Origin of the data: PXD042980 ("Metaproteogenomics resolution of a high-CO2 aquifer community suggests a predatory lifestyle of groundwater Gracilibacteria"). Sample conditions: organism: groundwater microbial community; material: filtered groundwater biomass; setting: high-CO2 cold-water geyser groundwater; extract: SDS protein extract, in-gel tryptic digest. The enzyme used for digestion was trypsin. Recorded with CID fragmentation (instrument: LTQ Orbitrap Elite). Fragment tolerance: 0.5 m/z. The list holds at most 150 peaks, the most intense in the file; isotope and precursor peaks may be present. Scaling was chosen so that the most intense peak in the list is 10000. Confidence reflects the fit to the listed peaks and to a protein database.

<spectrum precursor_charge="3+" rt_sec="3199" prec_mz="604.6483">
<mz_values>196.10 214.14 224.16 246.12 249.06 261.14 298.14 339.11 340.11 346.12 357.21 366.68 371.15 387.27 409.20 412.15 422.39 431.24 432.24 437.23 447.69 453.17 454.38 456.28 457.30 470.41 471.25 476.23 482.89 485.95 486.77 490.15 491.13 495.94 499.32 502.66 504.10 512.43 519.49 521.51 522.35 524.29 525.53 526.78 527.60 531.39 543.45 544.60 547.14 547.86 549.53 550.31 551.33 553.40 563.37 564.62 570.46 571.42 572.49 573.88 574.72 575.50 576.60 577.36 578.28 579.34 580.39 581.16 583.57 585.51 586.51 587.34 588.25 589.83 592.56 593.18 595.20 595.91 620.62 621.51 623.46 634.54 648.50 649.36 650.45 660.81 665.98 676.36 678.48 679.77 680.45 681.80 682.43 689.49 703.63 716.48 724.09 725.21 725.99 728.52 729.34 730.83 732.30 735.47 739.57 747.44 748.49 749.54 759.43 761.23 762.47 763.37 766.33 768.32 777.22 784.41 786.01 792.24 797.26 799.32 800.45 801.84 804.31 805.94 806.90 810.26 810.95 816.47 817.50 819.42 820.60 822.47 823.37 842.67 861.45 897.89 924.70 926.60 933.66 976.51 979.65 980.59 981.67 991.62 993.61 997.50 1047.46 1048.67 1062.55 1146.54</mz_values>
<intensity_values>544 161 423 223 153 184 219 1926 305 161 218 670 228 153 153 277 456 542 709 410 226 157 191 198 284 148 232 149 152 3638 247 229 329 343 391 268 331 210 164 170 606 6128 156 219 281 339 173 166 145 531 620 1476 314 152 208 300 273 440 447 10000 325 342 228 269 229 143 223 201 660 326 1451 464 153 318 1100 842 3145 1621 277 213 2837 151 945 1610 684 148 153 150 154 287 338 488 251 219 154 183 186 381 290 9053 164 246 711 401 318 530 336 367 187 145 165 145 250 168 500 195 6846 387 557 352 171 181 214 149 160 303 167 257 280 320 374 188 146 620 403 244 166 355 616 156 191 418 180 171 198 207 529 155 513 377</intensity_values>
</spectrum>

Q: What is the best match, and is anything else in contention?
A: QLDPLVVGEEHYSVAR
Reliability: near certain, 99%
Close rivals: none

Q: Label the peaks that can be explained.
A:
mz,ion
246.12,y2 +AR
432.24,y4 +SV
595.20,y5 +Y
732.30,y6 +H
861.45,y7 +E
1047.46,y9 +GE
524.29,y9^2
1146.54,y10 +V
573.88,y10^2
623.46,y11^2 +V
728.52,y13^2 +PL
485.95,y13^3
786.01,y14^2 +D
357.21,b3 +QLD
339.11,b3-H2O
550.31,b5-NH3
648.50,b6-H2O
649.36,b6-NH3
551.33,b5-NH3 13C
650.45,b6-NH3 13C

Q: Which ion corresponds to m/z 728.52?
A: What appears at m/z 728.52 is y13^2, namely the last 13 residues (PLVVGEEHYSVAR), charge 2+.